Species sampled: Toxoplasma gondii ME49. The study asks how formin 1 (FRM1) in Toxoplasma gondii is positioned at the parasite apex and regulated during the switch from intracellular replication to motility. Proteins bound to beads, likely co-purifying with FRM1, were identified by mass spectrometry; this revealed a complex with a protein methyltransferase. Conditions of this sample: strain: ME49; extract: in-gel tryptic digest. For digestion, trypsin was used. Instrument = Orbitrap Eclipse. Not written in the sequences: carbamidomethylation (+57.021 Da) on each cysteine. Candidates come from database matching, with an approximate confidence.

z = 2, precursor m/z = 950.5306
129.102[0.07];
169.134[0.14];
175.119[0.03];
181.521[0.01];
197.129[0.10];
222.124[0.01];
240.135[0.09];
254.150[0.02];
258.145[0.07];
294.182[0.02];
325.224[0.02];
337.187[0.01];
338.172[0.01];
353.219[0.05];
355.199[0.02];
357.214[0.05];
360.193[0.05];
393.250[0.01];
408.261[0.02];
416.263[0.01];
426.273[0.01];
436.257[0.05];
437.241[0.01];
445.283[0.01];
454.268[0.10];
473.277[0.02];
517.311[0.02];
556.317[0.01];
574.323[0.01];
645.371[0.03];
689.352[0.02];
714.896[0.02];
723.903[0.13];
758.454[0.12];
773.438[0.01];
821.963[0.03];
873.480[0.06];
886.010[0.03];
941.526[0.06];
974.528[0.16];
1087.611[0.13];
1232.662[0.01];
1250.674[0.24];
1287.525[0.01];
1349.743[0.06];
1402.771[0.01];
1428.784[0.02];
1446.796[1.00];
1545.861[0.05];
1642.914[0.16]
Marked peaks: {"y1 +R": 175.119, "y4 +GAI": 416.263, "y5 +T": 517.311, "y6 +Q": 645.371, "y7 +L": 758.454, "y8 +D": 873.480, "y8²⁺": 437.241, "y9 +T": 974.528, "y10 +L": 1087.611, "y11 +Y": 1250.674, "y12 +V": 1349.743, "y13 +P": 1446.796, "y13²⁺": 723.903, "y14 +V": 1545.861, "y14²⁺": 773.438, "y15 +P": 1642.914, "y15²⁺": 821.963, "y16²⁺ +K": 886.010, "b2 +EK": 258.145, "b3 +P": 355.199, "b4 +V": 454.268, "y11-H2O": 1232.662, "y13-H2O": 1428.784, "y13-H2O²⁺": 714.896, "b2-H2O": 240.135, "b3-H2O": 337.187, "b3-NH3": 338.172, "b4-H2O": 436.257, "a4": 426.273, "parent-H2O²⁺": 941.526, "int PV-CO": 169.134, "int PV": 197.129, "int PVP": 294.182, "int KPV": 325.224, "int PVY": 360.193, "int PVPV": 393.250, "int PVYL": 473.277, "int PVPVY": 556.317, "int PVYLT": 574.323, "int PVYLTD": 689.352}
First choice: EKPVPVYLTDLQTGAIR (prob. 99%)
PTMs: none
Precursor mass error: +0.0 ppm
Explained intensity: 92%
Measured neutral mass: 1899.047 Da
Order not fixed by the main ion series: G14-I16